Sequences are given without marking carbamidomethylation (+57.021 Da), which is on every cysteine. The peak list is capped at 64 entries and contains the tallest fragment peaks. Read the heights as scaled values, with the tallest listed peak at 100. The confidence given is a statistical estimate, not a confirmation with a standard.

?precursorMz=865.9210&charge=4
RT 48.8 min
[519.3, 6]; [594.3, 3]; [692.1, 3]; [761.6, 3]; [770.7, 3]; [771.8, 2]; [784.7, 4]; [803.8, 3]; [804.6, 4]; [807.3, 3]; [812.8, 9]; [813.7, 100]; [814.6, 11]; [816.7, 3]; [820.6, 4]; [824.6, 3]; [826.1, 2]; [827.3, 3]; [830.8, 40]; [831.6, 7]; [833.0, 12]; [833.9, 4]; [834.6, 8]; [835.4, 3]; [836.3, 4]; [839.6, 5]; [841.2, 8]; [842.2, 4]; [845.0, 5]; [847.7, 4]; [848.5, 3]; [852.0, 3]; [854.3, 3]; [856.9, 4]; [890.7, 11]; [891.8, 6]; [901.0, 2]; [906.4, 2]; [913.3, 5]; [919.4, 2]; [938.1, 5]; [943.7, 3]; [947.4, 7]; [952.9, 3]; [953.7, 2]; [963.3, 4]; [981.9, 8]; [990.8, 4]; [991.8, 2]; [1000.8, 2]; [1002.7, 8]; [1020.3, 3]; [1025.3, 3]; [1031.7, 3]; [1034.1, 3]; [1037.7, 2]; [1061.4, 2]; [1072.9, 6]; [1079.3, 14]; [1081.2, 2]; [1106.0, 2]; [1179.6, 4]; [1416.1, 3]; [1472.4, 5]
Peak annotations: 519.3 y5, 1179.6 y11, 1079.3 y32³⁺, 841.2 b17²⁺, 890.7 b18²⁺, 1034.1 b21²⁺
Plausible peptides:
* LIAASSRPNQAGSEGQLVLSSSQSEESDLGEEGK, probability 0.90
Modifications: none
Elemental formula: C141H234N42O59
Calculated monoisotopic mass: 3459.6601 Da
Error: -1.5 ppm
Bonds covered: 6 of 33
From protein: DCC-interacting protein 13-alpha (Appl1, Q8K3H0)
Location: 668-701
Protein's organism: Mus musculus
Order not shown by the fragments: A3-L17, L19-S21, S22-Q23, S24-L29, G30-K34

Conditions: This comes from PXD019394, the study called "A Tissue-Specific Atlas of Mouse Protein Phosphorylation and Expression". Sample source (organism): Mus musculus. The proteins underwent trypsin digestion. Instrument and fragmentation method: LTQ Orbitrap, CID. Expect fragment mass errors of up to 0.5 m/z.